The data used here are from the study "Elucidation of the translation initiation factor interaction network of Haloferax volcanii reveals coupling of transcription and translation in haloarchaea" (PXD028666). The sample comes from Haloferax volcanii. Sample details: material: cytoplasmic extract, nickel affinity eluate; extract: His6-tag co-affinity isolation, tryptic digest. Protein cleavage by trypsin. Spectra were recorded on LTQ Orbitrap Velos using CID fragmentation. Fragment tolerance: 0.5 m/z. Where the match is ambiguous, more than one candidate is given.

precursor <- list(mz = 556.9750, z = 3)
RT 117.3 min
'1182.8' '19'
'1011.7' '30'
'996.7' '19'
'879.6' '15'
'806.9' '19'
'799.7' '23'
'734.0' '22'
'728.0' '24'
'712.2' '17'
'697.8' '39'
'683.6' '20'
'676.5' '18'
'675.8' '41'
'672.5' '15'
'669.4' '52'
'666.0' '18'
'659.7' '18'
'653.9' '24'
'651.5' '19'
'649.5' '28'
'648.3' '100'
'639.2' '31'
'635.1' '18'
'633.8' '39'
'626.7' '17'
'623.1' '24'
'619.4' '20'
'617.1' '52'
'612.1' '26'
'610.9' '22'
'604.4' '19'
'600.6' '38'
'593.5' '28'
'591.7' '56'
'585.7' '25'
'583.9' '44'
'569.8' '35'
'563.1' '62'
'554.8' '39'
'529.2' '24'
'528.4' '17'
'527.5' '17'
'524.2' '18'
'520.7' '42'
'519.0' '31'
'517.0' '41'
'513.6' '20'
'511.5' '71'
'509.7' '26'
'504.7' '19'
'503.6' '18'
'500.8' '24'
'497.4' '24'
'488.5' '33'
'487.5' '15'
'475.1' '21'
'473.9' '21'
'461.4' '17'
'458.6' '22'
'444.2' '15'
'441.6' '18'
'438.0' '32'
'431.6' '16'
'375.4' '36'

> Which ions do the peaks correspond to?
y3 (375.4) | y8 2+ (438.0) | y4 (488.5) | b8-H2O 2+ (497.4) | y9 2+ (511.5) | y5-H2O (527.5) | y5-NH3 (528.4) | b9 2+ (563.1) | b10 2+ (591.7) | y10 2+ (604.4) | b11 2+ or b5 (648.3) | b12 2+ (697.8) | b8 (1011.7)

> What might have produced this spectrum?
KYLGWFSELGIVTR (99%)

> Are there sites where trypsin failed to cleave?
1 missed: after K1.

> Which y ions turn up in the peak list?
y3, y4, y8, y9 and y10.

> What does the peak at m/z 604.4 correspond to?
The ion observed at m/z 604.4 is y10 2+. It represents the last 10 residues (WFSELGIVTR), charge 2+.